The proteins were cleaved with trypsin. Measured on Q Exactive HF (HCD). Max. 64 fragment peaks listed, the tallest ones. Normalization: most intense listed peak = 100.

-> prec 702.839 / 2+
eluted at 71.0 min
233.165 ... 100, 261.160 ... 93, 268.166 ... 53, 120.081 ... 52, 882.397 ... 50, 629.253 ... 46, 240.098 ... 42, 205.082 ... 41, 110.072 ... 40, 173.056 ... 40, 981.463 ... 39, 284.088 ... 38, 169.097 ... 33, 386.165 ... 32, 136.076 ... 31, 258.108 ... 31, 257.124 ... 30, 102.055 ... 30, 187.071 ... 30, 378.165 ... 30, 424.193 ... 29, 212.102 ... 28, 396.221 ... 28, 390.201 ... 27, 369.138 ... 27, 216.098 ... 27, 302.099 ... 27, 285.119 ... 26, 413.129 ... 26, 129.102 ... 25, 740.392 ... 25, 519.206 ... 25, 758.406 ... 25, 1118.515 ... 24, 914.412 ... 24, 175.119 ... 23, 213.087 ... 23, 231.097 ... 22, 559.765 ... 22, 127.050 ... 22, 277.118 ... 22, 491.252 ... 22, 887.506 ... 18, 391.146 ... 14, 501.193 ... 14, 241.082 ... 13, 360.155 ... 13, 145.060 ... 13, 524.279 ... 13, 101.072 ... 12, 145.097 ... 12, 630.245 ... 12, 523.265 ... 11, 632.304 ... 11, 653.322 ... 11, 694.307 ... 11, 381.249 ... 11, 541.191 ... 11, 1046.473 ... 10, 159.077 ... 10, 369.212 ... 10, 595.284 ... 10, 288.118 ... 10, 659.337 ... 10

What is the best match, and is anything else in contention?
IFETPAVQQEGDA (99%)

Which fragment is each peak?
imm Q at 101.072 | imm E at 102.055 | imm F at 120.081 | y2-H2O at 187.071 | y2 at 205.082 | a2 at 233.165 | b2 at 261.160 | int PAV at 268.166 | int EGD-H2O at 284.088 | int EGD at 302.099 | int FET-H2O at 360.155 | int TPAV at 369.212 | int FET at 378.165 | int QQE at 386.165 | b3 at 390.201 | y4 at 391.146 | int PAVQ at 396.221 | b4 at 491.252 | y5-H2O at 501.193 | y5 at 519.206 | int PAVQQ at 524.279 | y6-H2O at 629.253 | y6-NH3 at 630.245 | int PAVQQE at 653.322 | b6 at 659.337 | b7-H2O at 740.392 | b7 at 758.406 | y9 at 914.412

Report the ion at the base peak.
The ion a2 gives the peak at m/z 233.165; it corresponds to the first 2 residues (IF), charge 1+, minus CO.

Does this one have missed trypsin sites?
No.

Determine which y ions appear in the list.
y2, y4, y5 and y9.

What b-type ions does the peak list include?
b2, b3, b4, b6 and b7.